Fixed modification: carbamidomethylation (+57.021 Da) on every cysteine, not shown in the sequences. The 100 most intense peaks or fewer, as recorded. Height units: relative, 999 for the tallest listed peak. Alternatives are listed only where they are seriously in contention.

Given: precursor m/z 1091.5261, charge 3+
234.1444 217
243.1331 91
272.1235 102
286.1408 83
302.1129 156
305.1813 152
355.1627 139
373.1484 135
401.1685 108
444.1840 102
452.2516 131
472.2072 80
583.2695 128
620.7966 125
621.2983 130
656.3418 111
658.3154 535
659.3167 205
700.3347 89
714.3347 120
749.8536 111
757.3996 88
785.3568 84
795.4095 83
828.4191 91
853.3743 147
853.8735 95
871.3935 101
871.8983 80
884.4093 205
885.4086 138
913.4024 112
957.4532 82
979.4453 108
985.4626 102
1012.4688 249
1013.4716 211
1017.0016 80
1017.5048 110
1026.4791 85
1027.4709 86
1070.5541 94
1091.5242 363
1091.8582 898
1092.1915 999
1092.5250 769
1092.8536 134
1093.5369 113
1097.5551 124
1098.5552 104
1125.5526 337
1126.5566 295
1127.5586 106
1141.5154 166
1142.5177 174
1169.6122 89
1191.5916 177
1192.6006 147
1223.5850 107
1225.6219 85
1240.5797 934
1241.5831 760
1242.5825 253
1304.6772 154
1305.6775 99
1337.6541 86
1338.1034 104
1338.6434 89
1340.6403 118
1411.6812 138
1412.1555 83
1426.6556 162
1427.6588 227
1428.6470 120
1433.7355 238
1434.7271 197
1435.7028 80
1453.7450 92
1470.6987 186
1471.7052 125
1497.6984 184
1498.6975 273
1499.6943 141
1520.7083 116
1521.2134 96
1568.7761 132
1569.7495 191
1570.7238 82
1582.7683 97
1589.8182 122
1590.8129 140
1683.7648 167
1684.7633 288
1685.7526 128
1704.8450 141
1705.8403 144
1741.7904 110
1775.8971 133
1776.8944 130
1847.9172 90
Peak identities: y2 +SK (234.1444); y3 +A (305.1813); y4 +F (452.2516); y6 +GF (656.3418); y7 +T (757.3996); y8 +A (828.4191); y9 +E (957.4532); y10 +L (1070.5541); y11 +V (1169.6122); y13 +E[Cation:Na]I (1433.7355); y15 +GV (1589.8182); y15^2+ (795.4095); y16 +D (1704.8450); y17 +A (1775.8971); y19^2+ +WA (1017.0016); b6 (658.3154); b8 +PE (884.4093); b9 +Q (1012.4688); b10 +I (1125.5526); b11 +D (1240.5797); b11^2+ (620.7966); b12 +W (1426.6556); b13 +A (1497.6984); b15 +AD (1683.7648); b25^2+ (1337.6541); a10 (1097.5551); precursor^3+ (1091.5242); internal LE (243.1331); internal DGV (272.1235); internal DW (302.1129); internal PEQ (355.1627); internal DWA (373.1484); internal DWAA (444.1840); internal PEQID (583.2695); b11^2+ M+1 (621.2983); b6 M+1 (659.3167); b8 M+1 (885.4086); b9 M+1 (1013.4716); y19^2+ M+1 (1017.5048); precursor^3+ M+1 (1091.8582); precursor^3+ M+2 (1092.1915); precursor^3+ M+3 (1092.5250); a10 M+1 (1098.5552); b10 M+1 (1126.5566); b10 M+2 (1127.5586); b11 M+1 (1241.5831); b11 M+2 (1242.5825); b12 M+1 (1427.6588); y13 M+1 (1434.7271); b13 M+1 (1498.6975); b13 M+2 (1499.6943); y15 M+1 (1590.8129); b15 M+1 (1684.7633); b15 M+2 (1685.7526); y16 M+1 (1705.8403); y17 M+1 (1776.8944)
Suggested sequence: VSAERDPEQIDWAADGVEIVLEATGFFASK with a sodium ion in place of a proton (+21.982 Da) (unlocalised)
How sure: 90%
Also possible: nothing close
Measured neutral mass: 3271.556 Da

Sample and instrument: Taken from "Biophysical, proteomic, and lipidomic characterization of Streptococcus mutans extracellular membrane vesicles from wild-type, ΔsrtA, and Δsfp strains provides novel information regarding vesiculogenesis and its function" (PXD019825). Taxonomy: Streptococcus mutans serotype C. Digestion protease: trypsin. Analysis was carried out on Q Exactive HF.